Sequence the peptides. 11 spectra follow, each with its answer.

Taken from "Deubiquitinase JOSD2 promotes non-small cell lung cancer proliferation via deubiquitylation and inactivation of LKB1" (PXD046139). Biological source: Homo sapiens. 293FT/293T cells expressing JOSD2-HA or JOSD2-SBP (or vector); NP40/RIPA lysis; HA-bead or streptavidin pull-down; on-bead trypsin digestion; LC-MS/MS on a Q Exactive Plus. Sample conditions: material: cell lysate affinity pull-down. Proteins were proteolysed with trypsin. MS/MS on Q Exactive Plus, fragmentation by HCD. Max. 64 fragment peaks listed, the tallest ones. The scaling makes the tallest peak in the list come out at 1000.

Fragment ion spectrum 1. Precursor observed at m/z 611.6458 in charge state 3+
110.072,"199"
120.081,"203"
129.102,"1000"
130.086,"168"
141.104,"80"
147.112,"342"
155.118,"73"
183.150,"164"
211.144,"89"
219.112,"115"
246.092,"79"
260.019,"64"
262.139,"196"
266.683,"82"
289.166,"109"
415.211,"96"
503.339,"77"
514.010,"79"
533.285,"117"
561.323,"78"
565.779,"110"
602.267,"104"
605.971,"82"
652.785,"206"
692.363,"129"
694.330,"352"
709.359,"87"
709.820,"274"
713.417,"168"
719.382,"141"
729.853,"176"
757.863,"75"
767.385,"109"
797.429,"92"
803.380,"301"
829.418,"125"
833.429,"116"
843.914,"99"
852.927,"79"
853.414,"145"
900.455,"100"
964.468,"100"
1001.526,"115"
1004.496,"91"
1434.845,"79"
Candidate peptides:
1. KVFAAGEETAHMSLVDK | 0.99
Modified residues: none | Mass error: +0.9 ppm | Explained intensity: 62% | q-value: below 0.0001 | From protein: Replication factor C subunit 1 (RFC1, P35251) | Order taken from the database: A5-E7, S13-V15
Peak labels: 129.102 = y1-H2O, 694.330 = y13(2+), 147.112 = y1, 803.380 = y15(2+), 120.081 = F immonium, 110.072 = H immonium, 262.139 = y2, 729.853 = y14(2+), 130.086 = y1-NH3, 692.363 = y6, 829.418 = y7, 1001.526 = y9, 219.112 = int. FA, 565.779 = y10(2+), 900.455 = y8, 843.914 = b16(2+), 415.211 = y7(2+), 1004.496 = b10, 211.144 = b2-NH3, 605.971 = prec-NH3(3+), 852.927 = y16(2+), 561.323 = y5

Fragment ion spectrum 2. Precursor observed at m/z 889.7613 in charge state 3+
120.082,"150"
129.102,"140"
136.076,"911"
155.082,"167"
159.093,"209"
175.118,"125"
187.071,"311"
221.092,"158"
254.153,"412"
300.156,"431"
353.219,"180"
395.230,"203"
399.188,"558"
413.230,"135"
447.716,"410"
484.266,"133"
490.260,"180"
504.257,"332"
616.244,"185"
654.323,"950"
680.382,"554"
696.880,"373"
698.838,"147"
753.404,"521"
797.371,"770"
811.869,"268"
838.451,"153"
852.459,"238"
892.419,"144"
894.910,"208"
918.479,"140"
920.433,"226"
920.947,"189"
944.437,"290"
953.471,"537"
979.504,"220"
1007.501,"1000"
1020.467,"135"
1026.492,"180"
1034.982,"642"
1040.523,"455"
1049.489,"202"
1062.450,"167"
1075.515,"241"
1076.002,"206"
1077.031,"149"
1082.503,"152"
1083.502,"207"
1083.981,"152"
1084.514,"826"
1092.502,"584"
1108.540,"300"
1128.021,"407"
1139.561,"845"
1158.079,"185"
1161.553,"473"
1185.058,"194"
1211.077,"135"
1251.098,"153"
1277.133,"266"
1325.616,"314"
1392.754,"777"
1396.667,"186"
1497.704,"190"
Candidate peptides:
1. EGLLASGAEGGDLTAWGEDGTPLGHTR | 0.99
Modified residues: none | Mass error: +1.8 ppm | Explained intensity: 38% | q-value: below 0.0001 | From protein: WD repeat-containing protein 53 (WDR53, Q7Z5U6) | Order taken from the database: E1-G2, S6-G7, A8-E9, G10-L13, G20-T21, P22-G24, H25-T26
Peak labels: 654.323 = y12-H2O(2+), 1139.561 = y11, 797.371 = y15-NH3(2+), 1092.502 = y22(2+), 680.382 = y6, 953.471 = y9, 300.156 = b3, 1128.021 = y23(2+), 1325.616 = y12, 187.071 = b2, 920.433 = y18(2+), 159.093 = W immonium, 1083.502 = y22-H2O(2+), 395.230 = b4-H2O, 1497.704 = y14, 1396.667 = y13, 838.451 = y8, 1082.503 = y10, 1083.981 = y22-NH3(2+), 698.838 = y13(2+), 413.230 = y3, 1020.467 = y20(2+), 175.118 = y1

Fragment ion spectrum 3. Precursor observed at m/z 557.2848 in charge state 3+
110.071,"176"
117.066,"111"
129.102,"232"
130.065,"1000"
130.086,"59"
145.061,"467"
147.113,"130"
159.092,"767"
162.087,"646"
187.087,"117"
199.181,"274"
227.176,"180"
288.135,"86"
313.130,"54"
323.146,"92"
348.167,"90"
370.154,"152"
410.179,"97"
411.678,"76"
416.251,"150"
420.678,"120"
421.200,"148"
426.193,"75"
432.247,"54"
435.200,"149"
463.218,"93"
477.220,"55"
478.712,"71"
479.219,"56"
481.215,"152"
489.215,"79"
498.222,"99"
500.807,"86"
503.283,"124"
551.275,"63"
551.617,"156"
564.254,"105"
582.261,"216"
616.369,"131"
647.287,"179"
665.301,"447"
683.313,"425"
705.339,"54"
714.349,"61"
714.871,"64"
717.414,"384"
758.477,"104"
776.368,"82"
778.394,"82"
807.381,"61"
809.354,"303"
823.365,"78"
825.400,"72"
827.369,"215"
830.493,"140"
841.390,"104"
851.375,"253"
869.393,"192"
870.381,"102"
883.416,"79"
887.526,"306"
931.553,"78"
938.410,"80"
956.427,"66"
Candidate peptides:
1. NKEDHDTLTLAEGVK | 0.99
Modified residues: none | Mass error: +0.4 ppm | Explained intensity: 21% | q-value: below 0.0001 | From protein: Storkhead-box protein 2 (STOX2, Q9P2F5) | Order taken from the database: E3-D6, E12-V14
Peak labels: 717.414 = y7, 129.102 = y1-H2O, 110.071 = H immonium, 551.617 = prec-NH3(3+), 370.154 = b6(2+), 830.493 = y8, 616.369 = y6, 147.113 = y1, 503.283 = y5, 420.678 = b7(2+), 778.394 = y14(2+), 931.553 = y9, 411.678 = b7-H2O(2+), 551.275 = prec-H2O(3+), 714.349 = y13(2+), 130.086 = y1-NH3, 477.220 = b8(2+), 432.247 = y4

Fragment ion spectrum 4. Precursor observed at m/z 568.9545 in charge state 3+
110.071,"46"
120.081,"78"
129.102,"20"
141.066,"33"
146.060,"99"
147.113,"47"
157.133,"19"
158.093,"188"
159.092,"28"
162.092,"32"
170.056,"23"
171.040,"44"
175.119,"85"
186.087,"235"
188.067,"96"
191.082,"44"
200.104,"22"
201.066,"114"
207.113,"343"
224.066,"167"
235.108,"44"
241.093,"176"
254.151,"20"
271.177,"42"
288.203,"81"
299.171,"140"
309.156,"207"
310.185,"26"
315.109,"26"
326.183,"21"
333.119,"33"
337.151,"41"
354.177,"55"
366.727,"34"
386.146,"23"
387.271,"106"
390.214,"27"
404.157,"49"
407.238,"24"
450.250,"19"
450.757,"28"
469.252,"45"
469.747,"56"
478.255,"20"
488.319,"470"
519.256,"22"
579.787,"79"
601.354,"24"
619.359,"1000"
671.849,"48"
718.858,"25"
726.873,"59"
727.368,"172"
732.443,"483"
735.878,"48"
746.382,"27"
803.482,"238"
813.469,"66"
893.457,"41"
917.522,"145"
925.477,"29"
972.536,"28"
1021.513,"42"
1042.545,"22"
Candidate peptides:
1. SFQAIHQFNLEGWK | 0.99
Modified residues: none | Mass error: -0.2 ppm | Explained intensity: 19% | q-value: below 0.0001 | From protein: Centromere protein P (CENPP, Q6IPU0) | Order taken from the database: S1-F2, A4-I5, N9-L10, G12-W13
Peak labels: 207.113 = a2, 727.368 = y12-NH3(2+), 579.787 = y9(2+), 120.081 = F immonium, 726.873 = y12-H2O(2+), 671.849 = y11(2+), 735.878 = y12(2+), 147.113 = y1, 110.071 = H immonium, 235.108 = b2, 1021.513 = y8, 893.457 = y7, 159.092 = W immonium, 746.382 = y6, 390.214 = y3, 519.256 = y4, 129.102 = y1-H2O

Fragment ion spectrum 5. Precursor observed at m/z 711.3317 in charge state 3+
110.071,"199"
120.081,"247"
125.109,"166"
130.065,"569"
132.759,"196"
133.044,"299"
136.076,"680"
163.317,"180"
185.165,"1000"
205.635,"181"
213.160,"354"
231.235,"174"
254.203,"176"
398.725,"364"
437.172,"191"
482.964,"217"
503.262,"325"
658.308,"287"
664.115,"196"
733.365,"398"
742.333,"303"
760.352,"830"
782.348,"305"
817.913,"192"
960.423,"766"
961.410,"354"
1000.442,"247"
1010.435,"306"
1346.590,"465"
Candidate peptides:
1. LVC[Carbamidomethyl]LYHPTDLC[Carbamidomethyl]PC[Carbamidomethyl]PMQK | 0.90
Modified residues: carbamidomethylation on C3, carbamidomethylation on C11 and carbamidomethylation on C13 | Mass error: +0.5 ppm | Explained intensity: 51% | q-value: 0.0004 | From protein: Lysine-specific demethylase 5A (KDM5A, P29375) | Order taken from the database: L1-V2, C3-Y5, P7-C11, P12-C13, P14-K17
Peak labels: 185.165 = a2, 760.352 = y6, 960.423 = y15(2+), 136.076 = Y immonium, 1346.590 = y11, 213.160 = b2, 503.262 = y4, 742.333 = y12(2+), 133.044 = C(cam) immonium, 110.071 = H immonium

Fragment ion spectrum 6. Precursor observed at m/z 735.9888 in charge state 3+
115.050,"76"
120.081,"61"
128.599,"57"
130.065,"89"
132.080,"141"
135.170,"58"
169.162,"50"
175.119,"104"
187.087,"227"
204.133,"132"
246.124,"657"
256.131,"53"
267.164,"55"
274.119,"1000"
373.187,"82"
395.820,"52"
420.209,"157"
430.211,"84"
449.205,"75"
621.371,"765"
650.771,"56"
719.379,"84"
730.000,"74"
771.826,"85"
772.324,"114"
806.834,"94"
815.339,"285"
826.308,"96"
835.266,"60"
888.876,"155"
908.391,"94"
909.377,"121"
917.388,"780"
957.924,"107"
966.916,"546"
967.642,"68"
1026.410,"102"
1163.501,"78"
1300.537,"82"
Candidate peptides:
1. SWVGFSGGQHHTVC[Carbamidomethyl]MDSEGK | 0.99
Modified residues: carbamidomethylation on C14 | Mass error: +3.5 ppm | Explained intensity: 70% | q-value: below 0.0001 | From protein: Regulator of chromosome condensation (RCC1, P18754) | Order taken from the database: S1-W2, G7-Q9, T12-V13, C14-D16, S17-E18, G19-K20
Peak labels: 274.119 = b2, 917.388 = y17(2+), 246.124 = a2, 966.916 = y18(2+), 815.339 = y15(2+), 420.209 = y4, 888.876 = y16(2+), 204.133 = y2, 772.324 = y14(2+)+i, 957.924 = y18-H2O(2+), 1026.410 = y9, 826.308 = y7, 806.834 = y15-NH3(2+), 908.391 = y17-H2O(2+), 771.826 = y14(2+), 430.211 = b4, 1300.537 = y11, 373.187 = b3, 1163.501 = y10, 115.050 = int. GG, 120.081 = F immonium, 650.771 = y11(2+)

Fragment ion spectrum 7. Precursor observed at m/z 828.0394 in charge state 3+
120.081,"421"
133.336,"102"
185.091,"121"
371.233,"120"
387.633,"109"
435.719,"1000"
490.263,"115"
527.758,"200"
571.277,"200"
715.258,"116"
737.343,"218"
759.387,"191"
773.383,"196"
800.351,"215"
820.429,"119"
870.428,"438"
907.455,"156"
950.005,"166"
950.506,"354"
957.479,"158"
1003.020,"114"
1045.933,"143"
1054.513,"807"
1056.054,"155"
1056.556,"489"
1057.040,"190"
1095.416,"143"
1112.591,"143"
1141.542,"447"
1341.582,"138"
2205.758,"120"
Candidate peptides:
1. DASAQQDSYEFVSPSPPADVSER | 0.90
Modified residues: none | Mass error: +1.3 ppm | Explained intensity: 58% | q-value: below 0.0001 | From protein: BRCA1-associated RING domain protein 1 (BARD1, Q99728) | Order taken from the database: D1-E10, F11-V12, P17-D19, V20-R23
Peak labels: 435.719 = y8(2+), 1054.513 = y10, 1141.542 = y11, 870.428 = y8, 120.081 = F immonium, 527.758 = y10(2+), 571.277 = y11(2+), 773.383 = y7, 957.479 = y9, 1095.416 = b10, 1341.582 = b12, 185.091 = int. SP, 490.263 = y4

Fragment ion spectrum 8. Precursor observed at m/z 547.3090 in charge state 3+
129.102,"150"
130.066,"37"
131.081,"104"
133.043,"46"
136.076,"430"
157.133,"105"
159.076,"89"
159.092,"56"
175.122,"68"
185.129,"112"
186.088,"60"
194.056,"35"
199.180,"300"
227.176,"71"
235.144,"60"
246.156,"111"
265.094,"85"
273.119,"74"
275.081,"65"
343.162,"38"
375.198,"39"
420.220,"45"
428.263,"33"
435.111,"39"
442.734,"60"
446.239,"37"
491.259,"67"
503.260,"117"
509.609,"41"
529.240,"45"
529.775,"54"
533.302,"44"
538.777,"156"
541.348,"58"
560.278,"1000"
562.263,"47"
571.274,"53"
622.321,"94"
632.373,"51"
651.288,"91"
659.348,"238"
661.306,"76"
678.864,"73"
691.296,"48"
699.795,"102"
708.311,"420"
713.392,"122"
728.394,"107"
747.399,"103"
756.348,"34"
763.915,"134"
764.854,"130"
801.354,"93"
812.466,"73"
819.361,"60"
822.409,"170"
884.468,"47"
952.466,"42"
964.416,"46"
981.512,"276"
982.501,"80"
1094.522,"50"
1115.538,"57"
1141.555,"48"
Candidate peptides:
1. LAVLKYYKVDENGK | 0.99
Modified residues: none | Mass error: +4.3 ppm | Explained intensity: 23% | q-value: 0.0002 | From protein: Ubiquitin-ribosomal protein eS31 fusion protein (RPS27A, P62979) | Order taken from the database: Y7-K8, V9-G13
Peak labels: 136.076 = Y immonium, 129.102 = y1-H2O, 763.915 = y13(2+), 185.129 = b2, 728.394 = y12(2+), 157.133 = a2, 747.399 = b13(2+), 622.321 = y10(2+), 661.306 = y6, 273.119 = y5-NH3(2+), 678.864 = y11(2+), 1115.538 = y9, 952.466 = y8, 509.609 = y13(3+)

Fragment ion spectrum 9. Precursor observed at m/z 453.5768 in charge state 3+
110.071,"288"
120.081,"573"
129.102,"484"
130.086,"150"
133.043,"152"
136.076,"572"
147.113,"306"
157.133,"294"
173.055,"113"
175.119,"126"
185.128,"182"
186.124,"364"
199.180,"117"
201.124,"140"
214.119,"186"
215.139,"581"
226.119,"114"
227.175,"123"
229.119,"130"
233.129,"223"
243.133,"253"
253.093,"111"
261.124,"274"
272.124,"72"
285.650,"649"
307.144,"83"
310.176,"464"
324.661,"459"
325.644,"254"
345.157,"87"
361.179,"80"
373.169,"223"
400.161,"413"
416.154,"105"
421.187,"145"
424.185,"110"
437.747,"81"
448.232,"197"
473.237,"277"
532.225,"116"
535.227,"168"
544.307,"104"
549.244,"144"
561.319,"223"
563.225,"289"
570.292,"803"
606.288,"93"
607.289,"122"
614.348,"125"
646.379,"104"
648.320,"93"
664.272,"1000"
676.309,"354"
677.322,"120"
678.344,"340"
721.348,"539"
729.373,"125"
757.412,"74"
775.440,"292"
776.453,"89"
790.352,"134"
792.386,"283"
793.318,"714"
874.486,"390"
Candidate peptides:
1. DGVNVVEEEIKK | 0.90
Modified residues: none | Mass error: -0.2 ppm | Explained intensity: 11% | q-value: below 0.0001 | From protein: BMP-2-inducible protein kinase (BMP2K, Q9NSY1) | Order taken from the database: D1-G2, N4-V5, V6-E7, E8-K11
Peak labels: 129.102 = y1-H2O, 874.486 = y7, 147.113 = y1, 130.086 = y1-NH3, 173.055 = b2, 646.379 = y5, 544.307 = y9(2+), 437.747 = y7(2+), 757.412 = y6-H2O, 272.124 = b3

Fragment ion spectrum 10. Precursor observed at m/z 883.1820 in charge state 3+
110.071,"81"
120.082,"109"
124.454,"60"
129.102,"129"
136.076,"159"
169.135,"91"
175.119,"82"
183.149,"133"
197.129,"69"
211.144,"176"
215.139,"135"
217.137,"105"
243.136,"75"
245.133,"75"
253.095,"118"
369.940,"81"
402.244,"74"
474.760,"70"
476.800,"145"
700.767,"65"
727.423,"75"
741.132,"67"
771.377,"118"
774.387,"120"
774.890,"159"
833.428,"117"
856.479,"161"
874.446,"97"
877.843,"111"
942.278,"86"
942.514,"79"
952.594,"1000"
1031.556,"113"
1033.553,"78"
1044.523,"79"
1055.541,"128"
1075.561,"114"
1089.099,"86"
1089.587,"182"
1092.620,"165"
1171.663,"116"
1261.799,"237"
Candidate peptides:
1. VASYNQGIVVINQPLVPQLLVQVR | 0.90
Modified residues: none | Mass error: +0.8 ppm | Explained intensity: 35% | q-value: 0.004 | From protein: Neuralized-like protein 4 (NEURL4, Q96JN8) | Order taken from the database: V1-I8, I11-Q13, P14-V16, P17-V21, Q22-V23
Peak labels: 952.594 = y8, 1261.799 = y11, 136.076 = Y immonium, 476.800 = y8(2+), 833.428 = b8, 1031.556 = b10, 175.119 = y1, 402.244 = y3

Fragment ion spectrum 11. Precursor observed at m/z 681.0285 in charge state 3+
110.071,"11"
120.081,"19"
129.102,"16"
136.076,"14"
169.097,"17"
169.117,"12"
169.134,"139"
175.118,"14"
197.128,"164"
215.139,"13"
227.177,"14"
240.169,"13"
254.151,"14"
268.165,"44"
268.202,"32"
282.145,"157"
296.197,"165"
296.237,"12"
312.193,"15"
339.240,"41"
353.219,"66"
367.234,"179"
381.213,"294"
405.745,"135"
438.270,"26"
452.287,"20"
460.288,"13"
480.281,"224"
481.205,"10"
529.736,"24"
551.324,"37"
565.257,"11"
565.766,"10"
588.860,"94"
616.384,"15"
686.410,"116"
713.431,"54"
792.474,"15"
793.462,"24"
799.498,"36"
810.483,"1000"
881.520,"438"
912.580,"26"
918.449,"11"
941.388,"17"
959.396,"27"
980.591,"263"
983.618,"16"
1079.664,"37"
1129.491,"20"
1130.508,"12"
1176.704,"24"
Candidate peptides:
1. EQEKDDVDVALLPTIVEK | 0.90
Modified residues: none | Mass error: +0.5 ppm | Explained intensity: 7% | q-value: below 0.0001 | From protein: PAX3- and PAX7-binding protein 1 (PAXBP1, Q9Y5B6) | Order taken from the database: E1-D8, P13-K18
Peak labels: 686.410 = y6, 799.498 = y7, 959.396 = b8, 912.580 = y8, 529.736 = b9(2+), 1129.491 = b10, 941.388 = b8-H2O, 983.618 = y9, 129.102 = y1-H2O, 565.257 = b10(2+)